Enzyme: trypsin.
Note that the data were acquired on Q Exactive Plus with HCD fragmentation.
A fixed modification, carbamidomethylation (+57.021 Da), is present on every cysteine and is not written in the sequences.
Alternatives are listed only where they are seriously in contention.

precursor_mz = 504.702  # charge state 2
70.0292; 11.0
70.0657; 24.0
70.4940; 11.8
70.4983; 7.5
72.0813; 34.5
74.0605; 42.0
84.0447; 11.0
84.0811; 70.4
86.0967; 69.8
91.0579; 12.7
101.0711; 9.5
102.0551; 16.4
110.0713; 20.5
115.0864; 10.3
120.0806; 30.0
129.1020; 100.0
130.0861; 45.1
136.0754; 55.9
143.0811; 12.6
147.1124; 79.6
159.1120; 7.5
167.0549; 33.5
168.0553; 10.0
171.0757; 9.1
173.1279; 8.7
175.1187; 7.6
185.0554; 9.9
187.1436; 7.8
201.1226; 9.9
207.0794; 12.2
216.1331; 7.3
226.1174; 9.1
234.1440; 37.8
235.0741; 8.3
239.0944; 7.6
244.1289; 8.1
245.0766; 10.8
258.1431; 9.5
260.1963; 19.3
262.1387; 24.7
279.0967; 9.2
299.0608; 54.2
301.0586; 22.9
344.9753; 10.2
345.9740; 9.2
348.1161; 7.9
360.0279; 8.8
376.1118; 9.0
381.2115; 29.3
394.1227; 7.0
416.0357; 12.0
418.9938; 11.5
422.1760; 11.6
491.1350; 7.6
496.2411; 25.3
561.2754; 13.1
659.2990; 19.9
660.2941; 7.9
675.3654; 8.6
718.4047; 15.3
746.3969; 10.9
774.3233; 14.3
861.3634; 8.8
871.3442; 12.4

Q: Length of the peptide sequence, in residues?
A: Its length is 8 residues.

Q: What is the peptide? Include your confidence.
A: M[Oxidation]SDYDFSK (almost certain, 99%)

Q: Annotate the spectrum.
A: 84.0811 [Imm-K-NH3]; 120.0806 [Imm-F]; 129.1020 [y1-H2O]; 130.0861 [y1-NH3]; 136.0754 [Imm-Y]; 147.1124 [y1]; 171.0757 [b2-CH4SO]; 207.0794 [a2]; 216.1331 [y2-H2O]; 234.1440 [y2]; 235.0741 [b2]; 381.2115 [y3]; 394.1227 [internal DYD]; 422.1760 [y7-H2O^2+]; 496.2411 [y4]; 659.2990 [y5]; 774.3233 [y6]; 861.3634 [y7]

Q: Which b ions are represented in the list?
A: b2.